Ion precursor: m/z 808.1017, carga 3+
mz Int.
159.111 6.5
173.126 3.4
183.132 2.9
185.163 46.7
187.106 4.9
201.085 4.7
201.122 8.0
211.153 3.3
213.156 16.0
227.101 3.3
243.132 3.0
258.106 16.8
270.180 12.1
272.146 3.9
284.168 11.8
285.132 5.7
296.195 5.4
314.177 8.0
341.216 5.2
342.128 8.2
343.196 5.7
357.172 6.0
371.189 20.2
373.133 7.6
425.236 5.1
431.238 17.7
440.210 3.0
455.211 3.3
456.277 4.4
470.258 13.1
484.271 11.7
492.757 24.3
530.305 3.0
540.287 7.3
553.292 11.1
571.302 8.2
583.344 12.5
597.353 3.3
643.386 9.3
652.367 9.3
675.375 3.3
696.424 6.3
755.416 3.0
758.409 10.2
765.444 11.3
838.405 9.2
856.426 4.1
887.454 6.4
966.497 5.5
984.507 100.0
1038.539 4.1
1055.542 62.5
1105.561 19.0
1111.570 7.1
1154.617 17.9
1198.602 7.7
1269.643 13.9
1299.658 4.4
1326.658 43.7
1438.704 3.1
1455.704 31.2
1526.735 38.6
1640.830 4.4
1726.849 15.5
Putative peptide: VIGAEILSLAEGDVAPEDLVFHK
Confidence: 99%
Modified residues: none | Chemical formula: C110H176N26O35 | Matched intensity: 80% | Backbone bonds with an ion: 19 of 22 | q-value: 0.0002 | Observed mass: 2421.283 Da | Order not shown by the fragments: V1-I2, S8-L9, H22-K23
Peak assignments: y2 = 284.168, y3 = 431.238, y4 = 530.305, y5 = 643.386, y6 = 758.409, y7 = 887.454, y8 = 984.507, y8++ = 492.757, y9 = 1055.542, y10 = 1154.617, y11 = 1269.643, y12 = 1326.658, y13 = 1455.704, y14 = 1526.735, y16 = 1726.849, y21++ = 1105.561, b2 = 213.156, b3 = 270.180, b4 = 341.216, b5 = 470.258, b6 = 583.344, b7 = 696.424, y8-H2O = 966.497, b8-H2O = 765.444, a2 = 185.163, int(LS-CO) = 173.126, int(AE) = 201.085, int(LS) = 201.122, int(PE) = 227.101, int(EI) = 243.132, int(GAE) = 258.106, int(FH) = 285.132, int(PED) = 342.128, int(IGAE) = 371.189, int(AEGD) = 373.133, int(PEDL) = 455.211

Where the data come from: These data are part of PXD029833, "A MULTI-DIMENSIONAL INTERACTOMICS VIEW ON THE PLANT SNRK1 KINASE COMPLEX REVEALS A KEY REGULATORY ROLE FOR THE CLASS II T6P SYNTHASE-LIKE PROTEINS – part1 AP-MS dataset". organism=Arabidopsis thaliana. Digestion of the proteins employed trypsin.